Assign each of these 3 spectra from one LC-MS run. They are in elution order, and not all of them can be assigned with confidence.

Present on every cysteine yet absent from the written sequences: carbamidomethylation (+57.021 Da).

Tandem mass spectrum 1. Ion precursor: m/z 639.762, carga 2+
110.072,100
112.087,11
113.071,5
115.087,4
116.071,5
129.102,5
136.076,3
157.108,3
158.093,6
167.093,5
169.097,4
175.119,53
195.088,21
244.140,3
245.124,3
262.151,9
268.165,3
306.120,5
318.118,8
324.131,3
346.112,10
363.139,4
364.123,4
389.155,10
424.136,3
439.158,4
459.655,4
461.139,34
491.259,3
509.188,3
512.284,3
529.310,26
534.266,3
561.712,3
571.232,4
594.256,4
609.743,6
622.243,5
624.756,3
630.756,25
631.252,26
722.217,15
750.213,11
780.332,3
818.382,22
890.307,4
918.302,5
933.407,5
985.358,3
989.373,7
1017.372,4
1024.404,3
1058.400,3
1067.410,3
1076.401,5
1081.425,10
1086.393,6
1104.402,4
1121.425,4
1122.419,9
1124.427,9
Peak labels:
- 175.119: y1
- 262.151: y2
- 529.310: y5
- 818.382: y7
- 933.407: y8
- 571.232: y10²⁺
- 195.088: b2
- 346.112: b3
- 461.139: b4
- 750.213: b6
- 424.136: b7²⁺
- 918.302: b8
- 459.655: b8²⁺
- 1017.372: b9
- 509.188: b9²⁺
- 1104.402: b10
- 157.108: y1-H2O
- 158.093: y1-NH3
- 244.140: y2-H2O
- 245.124: y2-NH3
- 512.284: y5-NH3
- 1067.410: y9-NH3
- 1124.427: y10-NH3
- 1086.393: b10-H2O
- 167.093: a2
- 318.118: a3
- 722.217: a6
- 890.307: a8
- 989.373: a9
- 1076.401: a10
- 630.756: precursor-H2O²⁺
- 631.252: precursor-NH3²⁺
- 169.097: PA internal
- 268.165: PAV internal
- 110.072: H immonium
- 112.087: R-NH3 immonium
Best match: HGEDCEPAVSR, carrying a sodium ion in place of a proton (+21.982 Da) at an undetermined site (fairly confident, 90%)
Neutral mass: 1277.509 Da

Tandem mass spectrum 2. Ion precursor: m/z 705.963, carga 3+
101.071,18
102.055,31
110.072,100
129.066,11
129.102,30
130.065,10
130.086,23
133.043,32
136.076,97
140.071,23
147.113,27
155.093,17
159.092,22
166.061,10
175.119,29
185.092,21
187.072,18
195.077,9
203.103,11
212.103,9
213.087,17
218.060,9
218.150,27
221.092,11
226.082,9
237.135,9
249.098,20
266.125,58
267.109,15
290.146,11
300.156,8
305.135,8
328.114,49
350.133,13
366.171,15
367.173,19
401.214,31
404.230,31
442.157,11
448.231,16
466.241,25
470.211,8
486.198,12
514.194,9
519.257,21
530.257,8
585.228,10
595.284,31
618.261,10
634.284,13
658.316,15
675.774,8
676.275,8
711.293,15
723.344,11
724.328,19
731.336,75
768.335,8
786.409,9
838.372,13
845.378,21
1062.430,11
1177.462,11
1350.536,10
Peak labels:
- 147.113: y1
- 218.150: y2
- 404.230: y3
- 519.257: y4
- 634.284: y5
- 731.336: y6
- 366.171: y6²⁺
- 845.378: y7
- 1062.430: y9
- 1177.462: y10
- 266.125: b2
- 367.173: b3
- 466.241: b4
- 595.284: b5
- 723.344: b6
- 838.372: b7
- 470.211: b8²⁺
- 129.102: y1-H2O
- 130.086: y1-NH3
- 249.098: b2-NH3
- 448.231: b4-H2O
- 185.092: PD-CO internal
- 212.103: NP internal
- 213.087: PD internal
- 218.060: GC internal
- 328.114: PDD internal
- 442.157: NPDD internal
- 514.194: PDDW internal
- 585.228: PDDWA internal
- 101.071: Q immonium
- 102.055: E immonium
- 110.072: H immonium
- 133.043: C(cam) immonium
- 159.092: W immonium
Best match: HQTVEQN[Deamidated]TDGCNPDDWAK (leaning, 65%); else HQTVEQ[Deamidated]NTDGCNPDDWAK (doubtful, 35%)
Neutral mass: 2114.867 Da

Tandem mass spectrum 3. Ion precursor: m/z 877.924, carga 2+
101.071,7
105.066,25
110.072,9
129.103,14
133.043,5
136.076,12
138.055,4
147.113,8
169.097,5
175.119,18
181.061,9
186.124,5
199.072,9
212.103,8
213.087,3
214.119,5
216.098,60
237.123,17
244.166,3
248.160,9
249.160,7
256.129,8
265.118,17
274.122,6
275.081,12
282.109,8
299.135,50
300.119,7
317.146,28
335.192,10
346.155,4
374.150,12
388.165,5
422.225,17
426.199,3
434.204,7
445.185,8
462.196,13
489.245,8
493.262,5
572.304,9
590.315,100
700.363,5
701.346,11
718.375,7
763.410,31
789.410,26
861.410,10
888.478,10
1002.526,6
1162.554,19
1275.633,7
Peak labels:
- 147.113: y1
- 248.160: y2
- 335.192: y3
- 422.225: y4
- 493.262: y5
- 590.315: y6
- 718.375: y7
- 789.410: y8
- 888.478: y9
- 1002.526: y10
- 1162.554: y11
- 1275.633: y12
- 216.098: b2
- 317.146: b3
- 129.103: y1-H2O
- 572.304: y6-H2O
- 700.363: y7-H2O
- 701.346: y7-NH3
- 199.072: b2-NH3
- 299.135: b3-H2O
- 300.119: b3-NH3
- 462.196: b4-H2O
- 169.097: PA internal
- 186.124: NV-CO internal
- 214.119: NV internal
- 237.123: TY-CO internal
- 256.129: PAS internal
- 265.118: TY internal
- 274.122: IC internal
- 275.081: CN internal
- 374.150: CNV internal
- 388.165: ICN internal
- 445.185: CNVA internal
- 101.071: Q immonium
- 133.043: C(cam) immonium
- 136.076: Y immonium
Best match: SQTYICNVAQPASSTK (leaning, 75%)
Neutral mass: 1753.833 Da

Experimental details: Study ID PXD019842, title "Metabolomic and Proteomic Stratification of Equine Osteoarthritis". The biological source of the sample is Equus caballus. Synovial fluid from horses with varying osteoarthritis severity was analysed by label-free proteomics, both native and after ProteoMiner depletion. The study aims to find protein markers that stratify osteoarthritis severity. Conditions of this sample: material: synovial fluid; extract: native (no depletion). Cleavage enzyme: trypsin. Note that the instrument was Q Exactive.